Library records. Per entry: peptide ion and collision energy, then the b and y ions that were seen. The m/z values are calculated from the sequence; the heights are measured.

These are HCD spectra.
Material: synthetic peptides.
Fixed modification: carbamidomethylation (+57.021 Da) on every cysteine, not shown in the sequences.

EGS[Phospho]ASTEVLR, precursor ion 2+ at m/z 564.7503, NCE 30
175.119 20 y1
187.071 4 b2
288.203 27 y2
354.070 4 b3
387.271 25 y3
516.314 35 y4
617.362 73 y5
704.394 100 y6
775.431 16 y7
942.429 5 y8

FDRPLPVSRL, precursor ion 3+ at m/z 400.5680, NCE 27
132.102 2 y1
210.106 4 b3^2
258.632 5 b4^2
263.103 2 b2
286.182 49 y5^2
315.174 8 b5^2
363.700 10 b6^2
375.235 45 y3
419.204 19 b3
469.301 12 y8^2
474.303 55 y4
516.257 11 b4
526.814 36 y9^2
571.356 100 y5
629.341 72 b5
684.440 1 y6
781.493 2 y7

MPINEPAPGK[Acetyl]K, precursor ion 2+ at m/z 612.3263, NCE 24
147.113 7 y1
229.101 11 b2
317.218 2 y2
342.185 30 b3
374.240 1 y3
456.228 9 b4
471.293 34 y4
498.280 7 y9^2
542.330 3 y5
546.806 100 y10^2
585.270 37 b5
639.382 80 y6
753.360 16 b7
768.425 16 y7
882.468 52 y8
907.434 2 b9
995.552 25 y9
1077.540 5 b10
1092.605 18 y10

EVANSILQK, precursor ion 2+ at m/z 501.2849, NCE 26
147.113 21 y1
229.118 20 b2
275.171 16 y2
300.155 3 b3
351.711 3 y6^2
387.229 9 y7^2
388.255 29 y3
436.764 2 y8^2
501.340 15 y4
588.372 40 y5
702.414 41 y6
773.452 100 y7
872.520 2 y8

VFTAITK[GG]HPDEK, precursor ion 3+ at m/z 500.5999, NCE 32
147.113 18 y1
244.621 1 y4^2
247.144 45 b2
276.155 67 y2
348.192 6 b3
391.182 10 y3
434.220 4 y6^2
484.743 37 y7^2
488.235 100 y4
541.285 54 y8^2
576.804 41 y9^2
625.294 53 y5
627.328 82 y10^2
700.862 24 y11^2
867.432 31 y6
968.480 88 y7
1081.564 34 y8
1152.601 12 y9

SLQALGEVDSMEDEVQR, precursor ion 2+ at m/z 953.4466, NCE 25
175.119 5 y1
201.123 6 b2
303.178 9 y2
329.182 23 b3
400.219 46 b4
402.246 6 y3
513.303 25 b5
531.289 6 y4
570.325 6 b6
646.315 9 y5
699.367 14 b7
753.841 5 y13^2
775.358 14 y6
789.359 2 y14^2
798.436 8 b8
853.388 43 y15^2
906.399 10 y7
909.931 2 y16^2
913.463 3 b9
993.431 21 y8
1108.458 50 y9
1207.526 39 y10
1336.568 16 y11
1375.605 5 b13
1393.590 100 y12
1506.674 26 y13
1577.711 16 y14
1603.716 2 b15

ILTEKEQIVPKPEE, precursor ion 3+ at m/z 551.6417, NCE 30
148.060 4 y1
227.175 32 b2
277.103 2 y2
300.155 7 y5^2
328.223 2 b3
349.690 2 y6^2
374.156 89 y3
421.735 6 b7^2
457.266 1 b4
478.277 2 b8^2
502.251 6 y4
598.830 21 y10^2
599.304 100 y5
663.351 9 y11^2
698.372 28 y6
713.875 88 y12^2
770.417 34 y13^2
811.456 8 y7
842.462 17 b7
939.515 5 y8
955.546 11 b8
1054.614 2 b9
1068.557 7 y9
1196.652 2 y10

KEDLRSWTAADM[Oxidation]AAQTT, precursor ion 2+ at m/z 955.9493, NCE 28
120.066 10 y1
221.113 13 y2
349.172 18 y3
373.172 31 b3
486.256 3 b4
491.246 5 y5
579.799 5 b10^2
637.312 21 b11^2
638.281 10 y6
642.357 10 b5
710.830 31 b12^2
729.389 5 b6
746.348 56 b13^2
781.867 77 b14^2
845.896 100 b15^2
896.420 64 b16^2
1016.516 13 b8
1087.553 21 b9
1158.590 23 b10
1273.617 28 b11
1562.727 5 b14